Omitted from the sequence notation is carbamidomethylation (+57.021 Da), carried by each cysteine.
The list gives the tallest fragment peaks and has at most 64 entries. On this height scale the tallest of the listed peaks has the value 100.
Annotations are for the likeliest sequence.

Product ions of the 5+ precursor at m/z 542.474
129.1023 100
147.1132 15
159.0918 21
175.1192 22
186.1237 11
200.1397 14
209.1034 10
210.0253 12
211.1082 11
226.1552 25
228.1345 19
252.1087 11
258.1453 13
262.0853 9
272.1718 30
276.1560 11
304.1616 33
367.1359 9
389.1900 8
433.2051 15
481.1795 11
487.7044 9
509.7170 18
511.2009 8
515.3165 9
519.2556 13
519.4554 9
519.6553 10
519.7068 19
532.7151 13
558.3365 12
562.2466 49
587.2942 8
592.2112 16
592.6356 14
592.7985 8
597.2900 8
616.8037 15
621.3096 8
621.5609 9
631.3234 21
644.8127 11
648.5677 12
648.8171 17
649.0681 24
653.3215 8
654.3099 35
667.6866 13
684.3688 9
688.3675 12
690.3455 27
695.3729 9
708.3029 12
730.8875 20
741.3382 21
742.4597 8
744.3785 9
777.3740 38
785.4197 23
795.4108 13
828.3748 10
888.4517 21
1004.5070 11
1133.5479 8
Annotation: 175.1192 (y_1); 304.1616 (y_2); 433.2051 (y_3); 562.2466 (y_4); 690.3455 (y_5); 777.3740 (y_6); 389.1900 (y_6^2); 1004.5070 (y_8); 1133.5479 (y_9); 631.3234 (y_10^2); 695.3729 (y_11^2); 730.8875 (y_12^2); 795.4108 (y_13^2); 888.4517 (y_14^2); 592.6356 (y_14^3); 667.6866 (y_16^3); 228.1345 (b_2); 708.3029 (b_6); 211.1082 (b_2-NH3); 200.1397 (a_2); 367.1359 (internal NHD); 481.1795 (internal NHDN); 159.0918 (immonium W)
Match: VQNHDNPKWEAKKENISKEEER
Assignment confidence: 99%
Mods: none
Elemental formula: C115H182N36O40
Monoisotopic mass: 2707.3314 Da
Backbone bonds with an ion: 15 of 21
Taxon: Homo sapiens
Neutral mass: 2707.334 Da
Stretches of unproven order: V1-Q2, N3-N6, P7-K8, N15-I16

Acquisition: Sample from Homo sapiens. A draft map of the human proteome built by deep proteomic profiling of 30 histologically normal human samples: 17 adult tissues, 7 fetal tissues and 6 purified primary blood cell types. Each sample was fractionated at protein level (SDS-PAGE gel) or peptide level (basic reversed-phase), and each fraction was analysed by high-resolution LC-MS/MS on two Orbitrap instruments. Sample details: clinical group: histologically normal; time: fetal; material: ovary; extract: basic reversed-phase peptide fractionation; method: basic reversed-phase fractionation, LTQ Orbitrap Elite; fraction: 23. Cleaved with trypsin. How were the ions fragmented? By HCD.